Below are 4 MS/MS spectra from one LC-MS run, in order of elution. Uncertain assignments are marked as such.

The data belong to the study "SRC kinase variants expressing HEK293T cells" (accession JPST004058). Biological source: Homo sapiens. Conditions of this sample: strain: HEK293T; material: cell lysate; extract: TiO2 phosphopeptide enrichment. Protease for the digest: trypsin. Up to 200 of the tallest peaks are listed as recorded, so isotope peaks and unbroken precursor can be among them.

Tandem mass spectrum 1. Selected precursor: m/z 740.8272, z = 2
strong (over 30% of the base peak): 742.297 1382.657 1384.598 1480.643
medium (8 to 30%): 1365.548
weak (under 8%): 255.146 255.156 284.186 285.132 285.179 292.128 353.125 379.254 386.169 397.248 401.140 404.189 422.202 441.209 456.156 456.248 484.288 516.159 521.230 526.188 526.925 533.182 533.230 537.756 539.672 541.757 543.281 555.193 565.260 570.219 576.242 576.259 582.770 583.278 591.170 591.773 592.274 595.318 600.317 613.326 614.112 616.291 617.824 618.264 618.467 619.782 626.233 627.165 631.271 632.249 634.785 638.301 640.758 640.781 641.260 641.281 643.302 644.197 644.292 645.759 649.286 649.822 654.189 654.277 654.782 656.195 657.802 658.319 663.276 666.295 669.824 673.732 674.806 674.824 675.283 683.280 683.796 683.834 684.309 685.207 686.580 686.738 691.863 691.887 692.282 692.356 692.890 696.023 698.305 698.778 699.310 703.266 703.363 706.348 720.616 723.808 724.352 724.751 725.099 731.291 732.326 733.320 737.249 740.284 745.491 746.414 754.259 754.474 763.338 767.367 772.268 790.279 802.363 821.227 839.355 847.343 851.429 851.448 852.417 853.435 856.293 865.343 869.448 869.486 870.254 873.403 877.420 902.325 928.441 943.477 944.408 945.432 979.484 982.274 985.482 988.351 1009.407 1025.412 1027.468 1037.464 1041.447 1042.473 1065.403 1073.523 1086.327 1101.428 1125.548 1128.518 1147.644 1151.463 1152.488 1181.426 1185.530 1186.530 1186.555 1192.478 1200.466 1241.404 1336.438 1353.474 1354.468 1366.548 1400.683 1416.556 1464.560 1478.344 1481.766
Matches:
- S(ph)KGPSAAGEQEPDK 0.90
PTMs: phosphorylation on S1
Precursor mass error: +10.5 ppm
Explained peaks: [(255.146, "b3-H3PO4"), (353.125, "b3"), (616.291, "y5"), (767.367, "b9-H3PO4"), (802.363, "y7"), (847.343, "b9-H2O"), (865.343, "b9"), (873.403, "y8"), (1128.518, "y11"), (1185.530, "y12"), (1186.530, "y12+i")]

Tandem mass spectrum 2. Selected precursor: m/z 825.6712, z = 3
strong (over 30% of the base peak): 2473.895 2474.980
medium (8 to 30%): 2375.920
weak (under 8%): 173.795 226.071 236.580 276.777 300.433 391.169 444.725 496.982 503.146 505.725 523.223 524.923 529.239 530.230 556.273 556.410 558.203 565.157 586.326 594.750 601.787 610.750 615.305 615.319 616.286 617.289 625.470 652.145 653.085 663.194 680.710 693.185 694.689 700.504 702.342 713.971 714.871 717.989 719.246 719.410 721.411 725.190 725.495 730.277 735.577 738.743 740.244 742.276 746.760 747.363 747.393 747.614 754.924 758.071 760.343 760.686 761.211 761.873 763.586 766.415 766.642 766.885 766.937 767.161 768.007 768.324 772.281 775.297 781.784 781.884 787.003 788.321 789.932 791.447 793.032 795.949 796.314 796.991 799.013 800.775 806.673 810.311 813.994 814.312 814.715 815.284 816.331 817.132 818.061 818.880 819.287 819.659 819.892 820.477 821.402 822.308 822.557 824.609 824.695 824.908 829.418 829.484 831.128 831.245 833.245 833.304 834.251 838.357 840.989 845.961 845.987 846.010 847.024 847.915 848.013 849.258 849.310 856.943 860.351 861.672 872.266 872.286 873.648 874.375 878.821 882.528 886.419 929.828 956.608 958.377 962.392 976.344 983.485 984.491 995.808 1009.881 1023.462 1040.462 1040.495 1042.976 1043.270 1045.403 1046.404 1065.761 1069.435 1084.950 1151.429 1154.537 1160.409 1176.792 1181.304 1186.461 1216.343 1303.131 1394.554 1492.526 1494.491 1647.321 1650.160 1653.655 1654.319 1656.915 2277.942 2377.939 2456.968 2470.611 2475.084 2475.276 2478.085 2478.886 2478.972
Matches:
- RTEARS(ph)S(ph)DEENGPPSSPDLDR 0.25
- RT(ph)EARSS(ph)DEENGPPSSPDLDR 0.15
- RT(ph)EARS(ph)SDEENGPPSSPDLDR 0.15
- other 0.45
Localization is not certain.
Explained peaks (top candidate): [(391.169, "b6²⁺"), (615.305, "y5"), (702.342, "y6"), (746.760, "b12²⁺"), (819.659, "prec-H2O³⁺"), (878.821, "b15-NH3²⁺"), (886.419, "y8"), (983.485, "y9"), (984.491, "y9+i"), (1023.462, "y10-NH3"), (1040.495, "y10"), (1151.429, "y20-NH3²⁺"), (1154.537, "y11"), (1394.554, "b12-H3PO4"), (1492.526, "b12"), (2474.980, "prec")]

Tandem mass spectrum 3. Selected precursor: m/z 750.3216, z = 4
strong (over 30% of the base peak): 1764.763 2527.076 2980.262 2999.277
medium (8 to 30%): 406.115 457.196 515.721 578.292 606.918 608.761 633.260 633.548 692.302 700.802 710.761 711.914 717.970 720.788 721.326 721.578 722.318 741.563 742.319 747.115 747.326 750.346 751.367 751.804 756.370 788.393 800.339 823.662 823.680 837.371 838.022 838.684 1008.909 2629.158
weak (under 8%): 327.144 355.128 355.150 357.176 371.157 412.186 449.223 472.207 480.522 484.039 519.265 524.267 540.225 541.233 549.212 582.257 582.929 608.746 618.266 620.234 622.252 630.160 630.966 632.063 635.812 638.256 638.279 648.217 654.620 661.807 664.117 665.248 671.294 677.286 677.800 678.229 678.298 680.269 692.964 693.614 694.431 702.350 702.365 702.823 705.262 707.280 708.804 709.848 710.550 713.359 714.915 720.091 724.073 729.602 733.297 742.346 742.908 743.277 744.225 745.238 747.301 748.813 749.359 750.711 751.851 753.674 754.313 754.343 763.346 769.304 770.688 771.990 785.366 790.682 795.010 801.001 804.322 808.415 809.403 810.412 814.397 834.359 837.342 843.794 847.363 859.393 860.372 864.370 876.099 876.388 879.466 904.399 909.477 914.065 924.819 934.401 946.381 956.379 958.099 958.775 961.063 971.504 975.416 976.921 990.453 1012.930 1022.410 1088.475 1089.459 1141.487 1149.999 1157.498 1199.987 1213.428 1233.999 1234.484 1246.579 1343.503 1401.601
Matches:
- ENEVQSSHHGEPPSEEHLS(ph)PQSFAMK 0.65
- ENEVQSSHHGEPPSEEHLSPQS(ph)FAMK 0.25
Localization is not certain.
Explained peaks (top candidate): [(355.128, "b3-H2O"), (472.207, "b4"), (515.721, "b9-H2O²⁺"), (582.257, "b5-H2O"), (608.746, "b11-H2O²⁺"), (677.800, "y11²⁺"), (678.298, "y11²⁺+i"), (733.297, "y12-H2O²⁺"), (742.319, "y12²⁺"), (785.366, "y14-H3PO4²⁺"), (800.339, "y21³⁺"), (808.415, "y7"), (834.359, "y14²⁺"), (975.416, "y8"), (1088.475, "y9"), (1199.987, "y21²⁺"), (1234.484, "b11"), (1764.763, "y15"), (2527.076, "y22")]

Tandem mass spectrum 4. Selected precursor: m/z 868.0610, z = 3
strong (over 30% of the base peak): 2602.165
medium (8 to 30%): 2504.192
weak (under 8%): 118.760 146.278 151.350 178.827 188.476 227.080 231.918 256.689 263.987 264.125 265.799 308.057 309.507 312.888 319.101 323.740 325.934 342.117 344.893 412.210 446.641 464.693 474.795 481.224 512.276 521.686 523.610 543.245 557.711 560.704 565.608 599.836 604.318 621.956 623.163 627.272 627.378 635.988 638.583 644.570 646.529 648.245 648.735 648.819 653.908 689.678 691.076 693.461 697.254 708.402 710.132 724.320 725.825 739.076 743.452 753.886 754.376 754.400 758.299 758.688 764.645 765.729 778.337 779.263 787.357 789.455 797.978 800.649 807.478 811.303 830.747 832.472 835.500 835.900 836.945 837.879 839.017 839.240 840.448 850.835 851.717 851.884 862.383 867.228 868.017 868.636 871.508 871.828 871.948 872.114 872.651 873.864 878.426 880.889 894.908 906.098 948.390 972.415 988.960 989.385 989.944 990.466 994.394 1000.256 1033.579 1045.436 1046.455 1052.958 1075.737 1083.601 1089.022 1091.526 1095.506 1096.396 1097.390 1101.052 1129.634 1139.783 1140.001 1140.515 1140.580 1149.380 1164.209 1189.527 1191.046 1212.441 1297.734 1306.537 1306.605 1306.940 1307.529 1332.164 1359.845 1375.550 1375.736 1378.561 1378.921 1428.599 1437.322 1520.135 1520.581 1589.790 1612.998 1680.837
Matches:
- SHVSSEPY(ph)EPIS(ph)PPQVPVVHEK 0.90
PTMs: phosphorylation on Y8 and phosphorylation on S12
Precursor mass error: +2.2 ppm
Explained peaks: [(512.276, "y4"), (599.836, "y11-H3PO4²⁺"), (627.272, "b6"), (648.819, "y11²⁺"), (708.402, "y6"), (724.320, "b7"), (753.886, "y13²⁺"), (789.455, "y7-H2O"), (862.383, "prec-NH3³⁺"), (1096.396, "b9"), (1097.390, "b9+i"), (1129.634, "y10"), (1140.001, "y19²⁺"), (1189.527, "y20²⁺"), (1306.537, "b11"), (1307.529, "b11+i"), (1375.550, "b12-H3PO4"), (2602.165, "prec")]